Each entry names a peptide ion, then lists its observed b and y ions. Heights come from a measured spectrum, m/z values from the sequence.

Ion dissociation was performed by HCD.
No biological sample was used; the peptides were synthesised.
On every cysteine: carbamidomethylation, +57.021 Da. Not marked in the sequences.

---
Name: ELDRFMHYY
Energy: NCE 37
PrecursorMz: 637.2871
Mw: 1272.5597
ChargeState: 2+
msms:
  182.081: 13  # y1+
  345.145: 17  # y2+
  465.219: 13  # b7++
  482.203: 5  # y3+
  514.262: 22  # b4+
  546.750: 3  # b8++
  661.330: 26  # b5+
  792.371: 100  # b6+
  916.413: 2  # y6+
  929.430: 41  # b7+
  1031.440: 4  # y7+
  1144.524: 1  # y8+

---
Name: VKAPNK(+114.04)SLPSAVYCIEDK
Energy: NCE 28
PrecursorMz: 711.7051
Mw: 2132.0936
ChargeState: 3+
msms:
  147.113: 4  # y1+
  228.171: 25  # b2+
  262.140: 9  # y2+
  299.208: 12  # b3+
  376.724: 3  # b6++
  391.182: 7  # y3+
  414.184: 4  # y6++
  420.240: 6  # b7++
  463.718: 1  # y7++
  476.782: 18  # b8++
  504.266: 9  # y4+
  510.303: 3  # b5+
  568.825: 3  # b10++
  591.279: 88  # y10++
  604.343: 7  # b11++
  647.821: 2  # y11++
  653.878: 4  # b12++
  664.297: 21  # y5+
  735.409: 2  # b13++
  752.441: 6  # b6+
  827.360: 55  # y6+
  839.473: 11  # b7+
  917.954: 13  # y15++
  926.429: 23  # y7+
  952.557: 45  # b8+
  997.466: 23  # y8+
  1084.498: 26  # y9+
  1181.551: 100  # y10+
  1207.679: 2  # b11+
  1294.635: 2  # y11+
  1381.667: 3  # y12+

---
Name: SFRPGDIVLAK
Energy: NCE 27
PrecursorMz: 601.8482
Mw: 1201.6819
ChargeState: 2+
msms:
  147.113: 62  # y1+
  218.150: 88  # y2+
  331.234: 50  # y3+
  391.209: 25  # b3+
  436.735: 38  # b8++
  493.277: 25  # b9++
  543.386: 25  # y5+
  660.310: 50  # b6+
  773.394: 38  # b7+
  812.488: 25  # y8+
  872.462: 100  # b8+
  985.547: 75  # b9+
  1056.584: 62  # b10+

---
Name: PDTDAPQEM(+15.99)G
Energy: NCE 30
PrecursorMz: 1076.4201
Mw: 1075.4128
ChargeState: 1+
msms:
  314.135: 5  # b3+
  352.117: 10  # y3+
  429.162: 10  # b4+
  480.176: 4  # y4+
  500.199: 17  # b5+
  577.229: 100  # y5+
  597.251: 6  # b6+
  648.266: 9  # y6+
  725.310: 6  # b7+
  854.353: 10  # b8+

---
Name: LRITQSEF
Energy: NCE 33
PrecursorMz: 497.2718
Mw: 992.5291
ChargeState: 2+
msms:
  166.086: 100  # y1+
  270.192: 8  # b2+
  295.129: 3  # y2+
  306.695: 2  # b5++
  350.211: 2  # b6++
  383.277: 2  # b3+
  484.324: 14  # b4+
  612.383: 33  # b5+
  699.415: 31  # b6+
  828.457: 63  # b7+
  880.452: 2  # y7+

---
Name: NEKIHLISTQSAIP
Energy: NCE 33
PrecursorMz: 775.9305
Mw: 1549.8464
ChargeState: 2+
msms:
  116.071: 78  # y1+
  229.155: 48  # y2+
  244.093: 46  # b2+
  485.272: 15  # b4+
  518.793: 17  # b9++
  582.822: 50  # b10++
  622.331: 33  # b5+
  626.338: 83  # b11++
  661.857: 100  # b12++
  718.399: 35  # b13++
  735.415: 39  # b6+
  848.499: 89  # b7+
  935.531: 20  # b8+
  1036.579: 20  # b9+
  1164.637: 11  # b10+
  1322.706: 57  # b12+
  1435.790: 15  # b13+

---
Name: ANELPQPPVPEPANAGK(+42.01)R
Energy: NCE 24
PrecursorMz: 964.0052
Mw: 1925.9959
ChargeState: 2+
msms:
  175.119: 2  # y1+
  186.087: 5  # b2+
  315.130: 22  # b3+
  402.246: 2  # y3+
  428.214: 24  # b4+
  473.283: 2  # y4+
  525.267: 3  # b5+
  587.326: 1  # y5+
  637.846: 100  # y12++
  653.325: 24  # b6+
  750.402: 95  # y14++
  755.416: 10  # y7+
  806.944: 10  # y15++
  871.465: 2  # y16++
  946.499: 15  # b9+
  981.511: 35  # y9+
  1172.595: 4  # b11+
  1177.632: 10  # y11+
  1274.685: 79  # y12+
  1402.744: 3  # y13+
  1499.797: 32  # y14+
  1752.891: 1  # b17+